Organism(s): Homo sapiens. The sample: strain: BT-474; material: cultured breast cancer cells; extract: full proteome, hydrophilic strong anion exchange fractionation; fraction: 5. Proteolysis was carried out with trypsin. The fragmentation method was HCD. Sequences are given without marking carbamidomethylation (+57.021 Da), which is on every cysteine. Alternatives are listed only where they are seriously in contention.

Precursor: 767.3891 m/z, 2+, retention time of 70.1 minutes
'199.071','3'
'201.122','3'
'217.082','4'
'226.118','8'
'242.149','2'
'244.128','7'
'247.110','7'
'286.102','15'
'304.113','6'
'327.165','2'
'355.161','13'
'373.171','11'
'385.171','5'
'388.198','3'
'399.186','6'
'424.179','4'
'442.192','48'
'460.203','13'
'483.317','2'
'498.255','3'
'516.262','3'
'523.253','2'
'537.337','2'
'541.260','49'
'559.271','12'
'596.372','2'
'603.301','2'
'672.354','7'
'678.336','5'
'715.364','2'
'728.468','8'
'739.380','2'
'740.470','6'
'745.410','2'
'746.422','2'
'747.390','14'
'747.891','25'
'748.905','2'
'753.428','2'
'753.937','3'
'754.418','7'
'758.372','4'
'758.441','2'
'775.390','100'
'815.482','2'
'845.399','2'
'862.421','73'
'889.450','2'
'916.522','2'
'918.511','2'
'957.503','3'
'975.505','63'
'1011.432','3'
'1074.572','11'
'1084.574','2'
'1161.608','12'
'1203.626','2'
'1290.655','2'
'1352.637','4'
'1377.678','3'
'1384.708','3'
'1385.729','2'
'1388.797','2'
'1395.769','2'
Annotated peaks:
y5	678.336
y6 +P	775.390
y6 2+	388.198
y7 +S	862.421
y8 +L	975.505
y9 +V	1074.572
y10 +S	1161.608
y11 +E	1290.655
y12 +S	1377.678
b2 +[Carbamyl]-LS	244.128
b3 +E	373.171
b4 +S	460.203
b5 +V	559.271
b6 +L	672.354
y7-NH3	845.399
y8-H2O	957.503
b2-H2O	226.118
b3-H2O	355.161
b4-H2O	442.192
b5-H2O	541.260
int. SE-H2O	199.071
int. LS	201.122
int. SE	217.082
int. SES-H2O	286.102
int. SES	304.113
Rank 1: [Carbamyl]-LSESVLSPPCFVR, 0.99
PTMs: carbamylation on the N-terminus
Chemical formula: C67H108N18O21S
Error: -1.3 ppm
Protein: Ubiquitin carboxyl-terminal hydrolase 7 (USP7, Q93009)
Location: 81-93